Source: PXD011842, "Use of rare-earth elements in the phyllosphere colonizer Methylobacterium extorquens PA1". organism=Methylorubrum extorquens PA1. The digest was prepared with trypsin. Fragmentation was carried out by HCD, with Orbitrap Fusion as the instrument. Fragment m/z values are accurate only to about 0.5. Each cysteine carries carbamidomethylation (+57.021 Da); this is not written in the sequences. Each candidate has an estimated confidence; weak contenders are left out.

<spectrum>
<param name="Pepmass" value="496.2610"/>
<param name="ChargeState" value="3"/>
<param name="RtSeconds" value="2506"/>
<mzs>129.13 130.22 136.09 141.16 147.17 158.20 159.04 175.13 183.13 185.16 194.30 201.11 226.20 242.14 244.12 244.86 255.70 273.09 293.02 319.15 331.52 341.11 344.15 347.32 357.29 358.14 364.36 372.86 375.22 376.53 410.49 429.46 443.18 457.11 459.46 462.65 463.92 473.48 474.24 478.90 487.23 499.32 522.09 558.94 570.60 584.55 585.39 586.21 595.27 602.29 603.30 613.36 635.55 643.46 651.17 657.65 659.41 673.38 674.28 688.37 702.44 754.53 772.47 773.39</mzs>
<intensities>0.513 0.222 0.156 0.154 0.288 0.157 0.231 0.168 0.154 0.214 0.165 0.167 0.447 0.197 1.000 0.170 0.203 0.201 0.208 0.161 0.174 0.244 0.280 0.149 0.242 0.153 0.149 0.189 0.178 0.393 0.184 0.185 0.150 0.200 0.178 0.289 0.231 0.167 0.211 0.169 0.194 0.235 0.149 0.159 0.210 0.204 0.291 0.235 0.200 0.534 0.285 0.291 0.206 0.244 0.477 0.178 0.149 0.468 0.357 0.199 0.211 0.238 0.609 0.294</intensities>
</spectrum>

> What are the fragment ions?
147.17 [y1 +K]; 375.22 [y3 +MP]; 474.24 [y4 +V]; 602.29 [y5 +Q]; 651.17 [y12²⁺]; 487.23 [b5]; 673.38 [b7 +GE]; 772.47 [b8 +V]; 443.18 [b9²⁺ +I]; 129.13 [y1-H2O]; 159.04 [a2]; 226.20 [y2-H2O or b3-H2O]; 244.12 [y2 or b3]; 773.39 [b8 M+1]

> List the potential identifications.
1) DAGRSGEVIQVMPK [99%]

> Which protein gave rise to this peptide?
Large ribosomal subunit protein uL24 (rplX, A9W4S9), residues 18 to 31.

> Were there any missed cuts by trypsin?
Missed cleavage count: 1; located after R4.